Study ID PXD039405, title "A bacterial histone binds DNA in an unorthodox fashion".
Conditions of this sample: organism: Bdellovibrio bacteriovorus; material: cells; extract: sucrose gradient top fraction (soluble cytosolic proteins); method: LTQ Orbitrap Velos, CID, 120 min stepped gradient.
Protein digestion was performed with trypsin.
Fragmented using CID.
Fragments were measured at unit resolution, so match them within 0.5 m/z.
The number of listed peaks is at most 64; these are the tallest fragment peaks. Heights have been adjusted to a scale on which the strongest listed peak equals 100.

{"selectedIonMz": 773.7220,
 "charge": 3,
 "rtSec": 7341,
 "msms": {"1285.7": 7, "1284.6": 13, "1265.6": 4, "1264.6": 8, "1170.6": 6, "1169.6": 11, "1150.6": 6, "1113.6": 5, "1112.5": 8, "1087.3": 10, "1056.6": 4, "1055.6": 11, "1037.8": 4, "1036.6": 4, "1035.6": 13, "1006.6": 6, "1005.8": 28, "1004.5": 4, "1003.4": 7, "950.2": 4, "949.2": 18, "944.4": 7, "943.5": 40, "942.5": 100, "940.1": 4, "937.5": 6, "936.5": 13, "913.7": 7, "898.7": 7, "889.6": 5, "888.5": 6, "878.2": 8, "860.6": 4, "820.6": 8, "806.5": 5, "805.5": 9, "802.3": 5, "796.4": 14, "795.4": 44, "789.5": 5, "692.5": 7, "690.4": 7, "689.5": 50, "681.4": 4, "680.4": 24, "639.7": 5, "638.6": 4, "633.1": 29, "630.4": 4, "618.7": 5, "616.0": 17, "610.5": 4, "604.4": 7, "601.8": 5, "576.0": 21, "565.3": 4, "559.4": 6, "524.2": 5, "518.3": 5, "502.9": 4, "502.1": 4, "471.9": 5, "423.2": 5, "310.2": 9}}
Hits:
- FPAAHPALMVDGGLFDDAAIYK	confident
Elemental formula: C108H159N25O30S
Precursor mass error: +1.6 ppm
Matched intensity: 80%
Cleavages seen: 15 of 21
Source protein: Selenide, water dikinase (selD, Q6MK42)
Residues the ladder does not order: F1-H5, P6-L8
Peak labels:
310.2  y2
423.2  y3
518.3  b10²⁺
524.2  b5
565.3  y5
576.0  b11²⁺
604.4  b12²⁺
633.1  b13²⁺
680.4  y6
681.4  y6 isotope
689.5  b14²⁺
795.4  y7
796.4  y7 isotope
805.5  b8
806.5  b8 isotope
820.6  b16²⁺
898.7  y17²⁺
913.7  b18²⁺
936.5  b9
937.5  b9 isotope
942.5  y8
943.5  y8 isotope
949.2  b19²⁺
1005.8  b20²⁺
1035.6  b10
1036.6  b10 isotope
1055.6  y9
1056.6  y9 isotope
1087.3  b21²⁺
1112.5  y10
1113.6  y10 isotope
1150.6  b11
1169.6  y11
1170.6  y11 isotope
1264.6  b13
1265.6  b13 isotope
1284.6  y12
1285.7  y12 isotope